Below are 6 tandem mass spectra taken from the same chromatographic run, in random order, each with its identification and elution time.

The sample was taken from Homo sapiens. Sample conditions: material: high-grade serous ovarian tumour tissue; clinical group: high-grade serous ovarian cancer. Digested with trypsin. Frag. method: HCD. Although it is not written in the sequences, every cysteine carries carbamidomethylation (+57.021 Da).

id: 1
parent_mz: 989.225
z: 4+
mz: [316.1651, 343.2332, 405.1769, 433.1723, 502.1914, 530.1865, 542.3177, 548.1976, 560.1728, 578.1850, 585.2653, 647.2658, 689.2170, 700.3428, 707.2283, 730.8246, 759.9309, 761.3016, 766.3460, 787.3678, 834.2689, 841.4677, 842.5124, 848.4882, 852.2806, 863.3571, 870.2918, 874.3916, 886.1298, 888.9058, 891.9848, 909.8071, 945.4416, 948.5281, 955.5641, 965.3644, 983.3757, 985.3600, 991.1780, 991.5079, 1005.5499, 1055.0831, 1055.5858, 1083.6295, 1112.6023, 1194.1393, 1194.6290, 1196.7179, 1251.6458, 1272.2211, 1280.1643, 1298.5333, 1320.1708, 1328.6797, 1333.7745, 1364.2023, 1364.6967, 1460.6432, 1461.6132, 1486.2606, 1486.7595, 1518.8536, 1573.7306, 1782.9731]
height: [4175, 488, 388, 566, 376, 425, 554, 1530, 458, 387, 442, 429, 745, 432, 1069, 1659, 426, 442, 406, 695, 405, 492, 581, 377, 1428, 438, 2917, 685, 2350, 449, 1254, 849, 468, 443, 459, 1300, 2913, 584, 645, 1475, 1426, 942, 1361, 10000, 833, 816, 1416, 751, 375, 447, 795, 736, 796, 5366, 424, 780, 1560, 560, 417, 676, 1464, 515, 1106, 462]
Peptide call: DGSCSAEYIPFAPGDYDVNITYGGAHIPGSPFRVPVK
Estimated probability: 99%
Next best: none
Identified fragments: [(343.2332, "y3+"), (842.5124, "y7+"), (1083.6295, "y10+"), (542.3177, "y10++"), (1196.7179, "y11+"), (1333.7745, "y12+"), (1518.8536, "y15+"), (759.9309, "y15++"), (841.4677, "y16++"), (1782.9731, "y17+"), (891.9848, "y17++"), (948.5281, "y18++"), (1005.5499, "y19++"), (1055.0831, "y20++"), (1112.6023, "y21++"), (1194.1393, "y22++"), (1251.6458, "y23++"), (1280.1643, "y24++"), (1328.6797, "y25++"), (886.1298, "y25+++"), (1364.2023, "y26++"), (909.8071, "y26+++"), (1486.2606, "y28++"), (991.1780, "y28+++"), (578.1850, "b6+"), (707.2283, "b7+"), (870.2918, "b8+"), (983.3757, "b9+"), (1298.5333, "b12+"), (1320.1708, "y25-NH3++"), (560.1728, "b6-H2O+"), (689.2170, "b7-H2O+"), (852.2806, "b8-H2O+"), (965.3644, "b9-H2O+"), (316.1651, "internal-PFA"), (433.1723, "internal-PGDY"), (548.1976, "internal-PGDYD"), (585.2653, "internal-PFAPGD"), (647.2658, "internal-PGDYDV"), (991.5079, "y28+++ isotope"), (1055.5858, "y20++ isotope"), (1364.6967, "y26++ isotope"), (1486.7595, "y28++ isotope")]
RT (min): 222.4

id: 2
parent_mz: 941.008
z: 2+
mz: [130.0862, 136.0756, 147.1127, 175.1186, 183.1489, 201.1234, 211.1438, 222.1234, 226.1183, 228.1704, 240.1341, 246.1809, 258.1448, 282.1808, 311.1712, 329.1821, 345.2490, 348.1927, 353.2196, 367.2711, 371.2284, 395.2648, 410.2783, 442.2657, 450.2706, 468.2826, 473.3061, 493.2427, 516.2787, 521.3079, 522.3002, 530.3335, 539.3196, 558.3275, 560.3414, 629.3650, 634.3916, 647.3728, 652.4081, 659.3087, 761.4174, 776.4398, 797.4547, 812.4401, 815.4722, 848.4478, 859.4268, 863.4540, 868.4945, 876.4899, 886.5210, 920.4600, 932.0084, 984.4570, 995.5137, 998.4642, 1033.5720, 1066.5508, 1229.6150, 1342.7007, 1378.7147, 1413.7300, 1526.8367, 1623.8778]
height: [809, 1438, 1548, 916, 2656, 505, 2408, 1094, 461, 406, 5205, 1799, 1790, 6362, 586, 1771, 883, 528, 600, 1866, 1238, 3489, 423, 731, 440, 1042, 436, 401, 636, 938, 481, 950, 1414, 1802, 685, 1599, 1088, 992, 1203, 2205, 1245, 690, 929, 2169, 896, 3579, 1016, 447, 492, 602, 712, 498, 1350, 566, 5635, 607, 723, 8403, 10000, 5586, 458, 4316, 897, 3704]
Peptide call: EKPLALYAFSNSSQVVK
Estimated probability: 99%
Next best: none
Identified fragments: [(147.1127, "y1+"), (246.1809, "y2+"), (345.2490, "y3+"), (473.3061, "y4+"), (560.3414, "y5+"), (647.3728, "y6+"), (761.4174, "y7+"), (848.4478, "y8+"), (995.5137, "y9+"), (1066.5508, "y10+"), (1229.6150, "y11+"), (1342.7007, "y12+"), (1413.7300, "y13+"), (1526.8367, "y14+"), (1623.8778, "y15+"), (812.4401, "y15++"), (876.4899, "y16++"), (258.1448, "b2+"), (468.2826, "b4+"), (539.3196, "b5+"), (652.4081, "b6+"), (815.4722, "b7+"), (1033.5720, "b9+"), (130.0862, "y1-NH3+"), (228.1704, "y2-H2O+"), (629.3650, "y6-H2O+"), (240.1341, "b2-H2O+"), (450.2706, "b4-H2O+"), (521.3079, "b5-H2O+"), (634.3916, "b6-H2O+"), (797.4547, "b7-H2O+"), (868.4945, "b8-H2O+"), (932.0084, "p-H2O++"), (183.1489, "internal-PL-CO"), (211.1438, "internal-PL"), (282.1808, "internal-PLA"), (348.1927, "internal-ALY"), (395.2648, "internal-PLAL"), (410.2783, "internal-KPLA"), (558.3275, "internal-PLALY"), (136.0756, "Imm-Y")]
RT (min): 157.8

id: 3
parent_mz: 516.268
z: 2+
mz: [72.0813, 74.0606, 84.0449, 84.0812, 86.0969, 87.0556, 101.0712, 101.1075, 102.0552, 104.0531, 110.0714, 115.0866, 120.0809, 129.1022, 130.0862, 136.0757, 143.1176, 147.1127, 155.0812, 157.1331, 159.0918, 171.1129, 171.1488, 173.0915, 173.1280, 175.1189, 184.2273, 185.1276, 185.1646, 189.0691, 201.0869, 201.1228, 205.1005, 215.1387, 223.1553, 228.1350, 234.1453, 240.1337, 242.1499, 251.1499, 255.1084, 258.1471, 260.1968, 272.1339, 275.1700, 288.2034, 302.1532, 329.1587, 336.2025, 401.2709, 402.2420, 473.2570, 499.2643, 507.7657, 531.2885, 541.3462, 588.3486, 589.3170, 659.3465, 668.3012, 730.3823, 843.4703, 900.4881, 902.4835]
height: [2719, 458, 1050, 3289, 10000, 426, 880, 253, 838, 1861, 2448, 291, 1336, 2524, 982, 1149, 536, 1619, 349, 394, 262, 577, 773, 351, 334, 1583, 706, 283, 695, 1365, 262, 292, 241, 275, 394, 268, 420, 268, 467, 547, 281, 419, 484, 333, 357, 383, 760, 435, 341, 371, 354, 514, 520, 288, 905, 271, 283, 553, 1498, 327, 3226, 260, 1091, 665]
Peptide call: MGIAQENLR
Estimated probability: 99%
Next best: none
Identified fragments: [(175.1189, "y1+"), (288.2034, "y2+"), (402.2420, "y3+"), (531.2885, "y4+"), (659.3465, "y5+"), (730.3823, "y6+"), (843.4703, "y7+"), (900.4881, "y8+"), (189.0691, "b2+"), (302.1532, "b3+"), (242.1499, "internal-GIA"), (84.0449, "Imm-E-H2O"), (86.0969, "Imm-L/I"), (87.0556, "Imm-N"), (101.0712, "Imm-Q"), (102.0552, "Imm-E"), (104.0531, "Imm-M")]
RT (min): 82.0

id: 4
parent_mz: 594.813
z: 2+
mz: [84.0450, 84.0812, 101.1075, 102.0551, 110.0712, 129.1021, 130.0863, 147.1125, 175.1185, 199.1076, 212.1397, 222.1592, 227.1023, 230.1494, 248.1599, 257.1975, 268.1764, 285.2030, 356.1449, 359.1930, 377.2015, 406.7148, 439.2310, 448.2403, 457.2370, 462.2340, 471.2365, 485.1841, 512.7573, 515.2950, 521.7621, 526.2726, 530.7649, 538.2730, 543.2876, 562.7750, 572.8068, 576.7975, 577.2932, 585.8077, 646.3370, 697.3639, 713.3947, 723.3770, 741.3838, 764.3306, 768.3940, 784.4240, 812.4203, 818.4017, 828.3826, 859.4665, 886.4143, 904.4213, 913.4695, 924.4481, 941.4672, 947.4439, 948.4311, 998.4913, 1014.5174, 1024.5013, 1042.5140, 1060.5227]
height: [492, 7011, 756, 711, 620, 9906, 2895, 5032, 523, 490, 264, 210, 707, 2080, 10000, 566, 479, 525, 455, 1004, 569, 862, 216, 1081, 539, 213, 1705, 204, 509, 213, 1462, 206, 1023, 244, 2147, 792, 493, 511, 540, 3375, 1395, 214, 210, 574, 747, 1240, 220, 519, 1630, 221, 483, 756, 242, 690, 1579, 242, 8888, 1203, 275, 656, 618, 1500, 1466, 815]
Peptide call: KREEPTAETK
Estimated probability: 99%
Next best: none
Identified fragments: [(147.1125, "y1+"), (248.1599, "y2+"), (377.2015, "y3+"), (448.2403, "y4+"), (646.3370, "y6+"), (904.4213, "y8+"), (1060.5227, "y9+"), (530.7649, "y9++"), (285.2030, "b2+"), (543.2876, "b4+"), (741.3838, "b6+"), (812.4203, "b7+"), (406.7148, "b7++"), (941.4672, "b8+"), (471.2365, "b8++"), (1042.5140, "b9+"), (521.7621, "b9++"), (129.1021, "y1-H2O+"), (130.0863, "y1-NH3+"), (230.1494, "y2-H2O+"), (359.1930, "y3-H2O+"), (886.4143, "y8-H2O+"), (268.1764, "b2-NH3+"), (723.3770, "b6-H2O+"), (924.4481, "b8-NH3+"), (462.2340, "b8-H2O++"), (1024.5013, "b9-H2O+"), (512.7573, "b9-H2O++"), (101.1075, "a1+"), (515.2950, "a4+"), (713.3947, "a6+"), (784.4240, "a7+"), (913.4695, "a8+"), (1014.5174, "a9+"), (585.8077, "p-H2O++"), (199.1076, "internal-PT"), (227.1023, "internal-EP"), (356.1449, "internal-EEP"), (84.0450, "Imm-E-H2O"), (84.0812, "Imm-K-NH3"), (102.0551, "Imm-E")]
RT (min): 14.5

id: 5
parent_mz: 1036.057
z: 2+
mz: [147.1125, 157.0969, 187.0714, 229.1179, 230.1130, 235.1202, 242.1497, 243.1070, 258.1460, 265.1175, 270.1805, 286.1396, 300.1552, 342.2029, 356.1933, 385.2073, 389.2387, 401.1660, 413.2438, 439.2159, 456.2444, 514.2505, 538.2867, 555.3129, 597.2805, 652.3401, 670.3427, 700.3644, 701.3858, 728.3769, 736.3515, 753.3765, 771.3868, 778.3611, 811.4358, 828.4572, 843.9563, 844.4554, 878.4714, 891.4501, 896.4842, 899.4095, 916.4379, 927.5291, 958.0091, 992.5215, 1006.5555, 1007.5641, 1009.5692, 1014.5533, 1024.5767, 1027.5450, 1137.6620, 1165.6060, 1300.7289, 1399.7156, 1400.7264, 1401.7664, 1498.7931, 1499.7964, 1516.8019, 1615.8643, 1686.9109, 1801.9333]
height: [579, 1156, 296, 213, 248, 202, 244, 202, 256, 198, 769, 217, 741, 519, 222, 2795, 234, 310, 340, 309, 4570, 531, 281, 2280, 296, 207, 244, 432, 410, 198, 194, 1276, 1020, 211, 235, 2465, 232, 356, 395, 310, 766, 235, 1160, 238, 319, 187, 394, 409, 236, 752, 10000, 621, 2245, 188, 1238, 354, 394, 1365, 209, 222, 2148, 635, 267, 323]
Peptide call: [+43.0058]-LLDAVDTYIPVPARDLEK
Estimated probability: 99%
Next best: none
Identified fragments: [(147.1125, "y1+"), (389.2387, "y3+"), (828.4572, "y7+"), (927.5291, "y8+"), (1024.5767, "y9+"), (1137.6620, "y10+"), (1300.7289, "y11+"), (1401.7664, "y12+"), (701.3858, "y12++"), (1516.8019, "y13+"), (1615.8643, "y14+"), (1686.9109, "y15+"), (843.9563, "y15++"), (1801.9333, "y16+"), (958.0091, "y17++"), (157.0969, "b1+"), (270.1805, "b2+"), (385.2073, "b3+"), (456.2444, "b4+"), (555.3129, "b5+"), (670.3427, "b6+"), (771.3868, "b7+"), (258.1460, "y2-H2O+"), (811.4358, "y7-NH3+"), (1498.7931, "y13-H2O+"), (753.3765, "b7-H2O+"), (916.4379, "b8-H2O+"), (1027.5450, "p-NH3++"), (187.0714, "internal-DA"), (229.1179, "internal-LD"), (265.1175, "internal-TY"), (286.1396, "internal-DAV"), (300.1552, "internal-LDA"), (401.1660, "internal-DAVD"), (844.4554, "y15++ isotope"), (1499.7964, "y13-H2O+ isotope")]
RT (min): 242.5

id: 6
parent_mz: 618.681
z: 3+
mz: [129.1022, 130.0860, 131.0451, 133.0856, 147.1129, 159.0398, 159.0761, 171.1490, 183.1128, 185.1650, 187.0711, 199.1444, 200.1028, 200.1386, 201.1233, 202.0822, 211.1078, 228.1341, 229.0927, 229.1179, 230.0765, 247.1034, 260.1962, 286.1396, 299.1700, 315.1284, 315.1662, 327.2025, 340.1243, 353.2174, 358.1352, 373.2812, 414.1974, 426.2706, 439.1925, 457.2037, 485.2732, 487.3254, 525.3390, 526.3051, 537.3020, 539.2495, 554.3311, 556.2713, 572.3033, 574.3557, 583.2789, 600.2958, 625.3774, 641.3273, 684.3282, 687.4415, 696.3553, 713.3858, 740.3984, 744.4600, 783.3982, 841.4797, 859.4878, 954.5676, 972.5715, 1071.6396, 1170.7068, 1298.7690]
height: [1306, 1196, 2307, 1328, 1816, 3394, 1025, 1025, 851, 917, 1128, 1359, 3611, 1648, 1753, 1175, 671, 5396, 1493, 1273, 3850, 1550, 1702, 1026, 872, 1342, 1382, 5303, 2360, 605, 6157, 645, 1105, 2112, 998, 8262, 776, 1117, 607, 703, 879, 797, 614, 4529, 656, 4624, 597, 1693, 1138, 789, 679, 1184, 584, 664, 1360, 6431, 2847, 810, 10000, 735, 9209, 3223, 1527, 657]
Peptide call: [+43.0058]-DAQVVQVVLDGLSNILK
Estimated probability: 99%
Next best: none
Identified fragments: [(147.1129, "y1+"), (260.1962, "y2+"), (373.2812, "y3+"), (487.3254, "y4+"), (574.3557, "y5+"), (687.4415, "y6+"), (744.4600, "y7+"), (859.4878, "y8+"), (972.5715, "y9+"), (1071.6396, "y10+"), (1170.7068, "y11+"), (1298.7690, "y12+"), (159.0398, "b1+"), (230.0765, "b2+"), (358.1352, "b3+"), (457.2037, "b4+"), (556.2713, "b5+"), (684.3282, "b6+"), (783.3982, "b7+"), (129.1022, "y1-H2O+"), (130.0860, "y1-NH3+"), (841.4797, "y8-H2O+"), (954.5676, "y9-H2O+"), (340.1243, "b3-H2O+"), (439.1925, "b4-H2O+"), (539.2495, "b5-NH3+"), (131.0451, "a1+"), (202.0822, "a2+"), (171.1490, "internal-VV-CO"), (183.1128, "internal-LS-H2O"), (199.1444, "internal-VV"), (200.1028, "internal-AQ"), (200.1386, "internal-QV-CO"), (201.1233, "internal-LS"), (228.1341, "internal-QV"), (229.1179, "internal-LD"), (286.1396, "internal-LDG"), (299.1700, "internal-AQV"), (315.1662, "internal-LSN"), (327.2025, "internal-QVV"), (426.2706, "internal-VVQV")]
RT (min): 258.6